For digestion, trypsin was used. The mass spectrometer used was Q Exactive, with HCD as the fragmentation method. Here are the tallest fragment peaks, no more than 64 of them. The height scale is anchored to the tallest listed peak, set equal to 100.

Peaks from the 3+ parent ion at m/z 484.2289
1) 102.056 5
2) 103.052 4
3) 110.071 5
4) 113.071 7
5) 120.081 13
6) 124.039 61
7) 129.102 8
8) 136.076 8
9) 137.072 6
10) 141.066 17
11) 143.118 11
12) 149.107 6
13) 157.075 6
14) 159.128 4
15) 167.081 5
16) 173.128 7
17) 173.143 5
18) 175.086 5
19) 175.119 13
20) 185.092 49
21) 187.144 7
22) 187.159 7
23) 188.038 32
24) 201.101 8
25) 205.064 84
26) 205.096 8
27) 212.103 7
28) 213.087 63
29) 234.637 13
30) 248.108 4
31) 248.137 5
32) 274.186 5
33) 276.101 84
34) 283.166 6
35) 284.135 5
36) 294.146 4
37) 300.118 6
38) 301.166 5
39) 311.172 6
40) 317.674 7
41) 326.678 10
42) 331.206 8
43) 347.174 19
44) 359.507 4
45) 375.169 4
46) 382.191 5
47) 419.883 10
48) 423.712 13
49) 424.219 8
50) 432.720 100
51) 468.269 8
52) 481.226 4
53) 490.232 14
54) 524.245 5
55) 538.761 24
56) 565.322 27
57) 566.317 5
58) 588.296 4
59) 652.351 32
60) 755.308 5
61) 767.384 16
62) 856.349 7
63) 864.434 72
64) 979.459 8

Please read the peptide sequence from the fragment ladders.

The 3+ precursor at m/z 484.2289 corresponds to a neutral mass of 1449.665 Da.

y series read C-terminus first; origin at water plus a proton (19.018):
y1 175.119: +156.101 = R
y2 274.186: +99.067 = V
y3 331.206: +57.020 = G
y4 468.269: +137.063 = H
y5 565.322: +97.053 = P
y6 652.351: +87.029 = S
y7 767.384: +115.033 = D
y8 864.434: +97.050 = P
y9 979.459: +115.025 = D
Taking the last y ion from MH+ leaves 471.21 = a stretch that the mass alone does not identify

b series, N-terminal end first, starting from the mass of a proton (1.007):
b2 205.064: +204.057 = a gap that could be G + M(+15.99)
b3 276.101: +71.037 = A
b4 375.169: +99.068 = V

The complement of y 979.459 lies 97.05 from b 375.169: P

What the steps support is [204.057 Da]AVPDPDSPHGVR; they leave the rest open.

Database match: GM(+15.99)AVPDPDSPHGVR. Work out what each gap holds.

GM(+15.99) weighs 204.057, for the gap of 204.057.
Peptide mass: 1449.667 Da (calculated).

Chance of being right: 99%
Assignments:
- 175.119: y_1
- 274.186: y_2
- 331.206: y_3
- 468.269: y_4
- 234.637: y_4(2+)
- 565.322: y_5
- 283.166: y_5(2+)
- 652.351: y_6
- 326.678: y_6(2+)
- 767.384: y_7
- 864.434: y_8
- 432.720: y_8(2+)
- 979.459: y_9
- 490.232: y_9(2+)
- 538.761: y_10(2+)
- 588.296: y_11(2+)
- 205.064: b_2
- 276.101: b_3
- 375.169: b_4
- 317.674: y_6-H2O(2+)
- 423.712: y_8-H2O(2+)
- 481.226: y_9-H2O(2+)
- 141.066: b_2-CH4SO
- 212.103: b_3-CH4SO
- 311.172: b_4-CH4SO
- 248.108: a_3
- 347.174: a_4
- 167.081: int SP-H2O
- 185.092: int SP
- 213.087: int PD
- 300.118: int PDS
- 110.071: Imm-H